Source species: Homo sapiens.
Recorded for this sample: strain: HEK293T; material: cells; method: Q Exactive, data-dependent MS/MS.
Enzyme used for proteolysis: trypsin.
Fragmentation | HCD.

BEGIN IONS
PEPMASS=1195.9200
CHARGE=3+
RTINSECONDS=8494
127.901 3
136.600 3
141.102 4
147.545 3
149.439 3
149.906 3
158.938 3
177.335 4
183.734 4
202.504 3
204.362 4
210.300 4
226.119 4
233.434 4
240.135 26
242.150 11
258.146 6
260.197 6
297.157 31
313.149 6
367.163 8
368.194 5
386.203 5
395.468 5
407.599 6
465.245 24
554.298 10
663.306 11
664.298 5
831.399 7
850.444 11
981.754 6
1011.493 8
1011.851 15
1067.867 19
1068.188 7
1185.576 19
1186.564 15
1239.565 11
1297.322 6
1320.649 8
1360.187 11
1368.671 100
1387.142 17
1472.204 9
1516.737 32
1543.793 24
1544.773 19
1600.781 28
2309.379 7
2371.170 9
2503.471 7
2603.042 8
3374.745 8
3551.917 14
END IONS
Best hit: GSLQPAPAQPPGDPAAQASVSN[Deamidated]GEDAGGGAGRELVDLK
Estimated confidence: about even, 55%
Not ruled out: -
Neutral mass: 3584.738 Da
Assignments:
internal-QP: 226.12
b3-H2O: 240.14
internal-LQ: 242.15
b3: 258.15
y2: 260.20
internal-QPA: 297.16
internal-PPGD: 367.16
b4-H2O: 368.19
b4: 386.20
b5-H2O: 465.25
b6: 554.30
b9: 850.44
y25(2+): 1185.58
y29(2+): 1368.67
y32(2+): 1516.74
y16: 1543.79
y34(2+): 1600.78